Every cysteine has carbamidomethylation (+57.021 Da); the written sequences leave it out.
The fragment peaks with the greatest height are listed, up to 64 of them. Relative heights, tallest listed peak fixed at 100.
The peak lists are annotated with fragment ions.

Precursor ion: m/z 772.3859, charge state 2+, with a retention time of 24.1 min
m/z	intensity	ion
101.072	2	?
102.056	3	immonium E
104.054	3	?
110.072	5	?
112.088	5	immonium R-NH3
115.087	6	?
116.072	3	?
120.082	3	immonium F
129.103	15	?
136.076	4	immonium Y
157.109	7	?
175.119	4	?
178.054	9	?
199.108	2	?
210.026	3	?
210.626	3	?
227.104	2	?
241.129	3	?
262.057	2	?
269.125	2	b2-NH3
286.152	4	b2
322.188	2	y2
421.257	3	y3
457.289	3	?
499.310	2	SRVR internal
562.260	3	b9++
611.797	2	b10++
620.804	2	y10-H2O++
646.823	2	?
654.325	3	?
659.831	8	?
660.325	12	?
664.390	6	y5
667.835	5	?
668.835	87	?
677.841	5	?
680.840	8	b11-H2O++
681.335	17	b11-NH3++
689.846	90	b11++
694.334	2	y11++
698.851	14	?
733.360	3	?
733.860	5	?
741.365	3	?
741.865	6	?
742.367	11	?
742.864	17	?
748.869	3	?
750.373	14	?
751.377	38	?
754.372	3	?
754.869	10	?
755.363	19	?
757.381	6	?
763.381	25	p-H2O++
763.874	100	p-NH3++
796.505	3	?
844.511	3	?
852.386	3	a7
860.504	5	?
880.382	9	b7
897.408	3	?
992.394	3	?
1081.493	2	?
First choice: RETSYNESRVRF
Assignment confidence: confident, 99%
Molecular formula: C65H102N22O22; Theoretical neutral mass: 1542.7539 Da; Mass error: +2.2 ppm; Explained intensity: 45%; Backbone bonds with an ion: 6 of 11; Precursor neutral mass: 1542.757 Da; Peptide ends: one end was not made by the enzyme; Order not fixed by the main ion series: T3-E7, S8-R9

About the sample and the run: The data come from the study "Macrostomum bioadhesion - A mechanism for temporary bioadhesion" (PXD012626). Organism(s): Macrostomum lignano. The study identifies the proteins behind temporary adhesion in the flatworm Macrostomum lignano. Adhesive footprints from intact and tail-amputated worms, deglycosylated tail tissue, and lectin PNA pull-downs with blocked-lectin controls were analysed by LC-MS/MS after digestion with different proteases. Experimental condition: strain: DV1; material: tail tissue; extract: deglycosylated. Digestion was done with Lys-N. The instrument was Q Exactive, and the fragmentation method was HCD.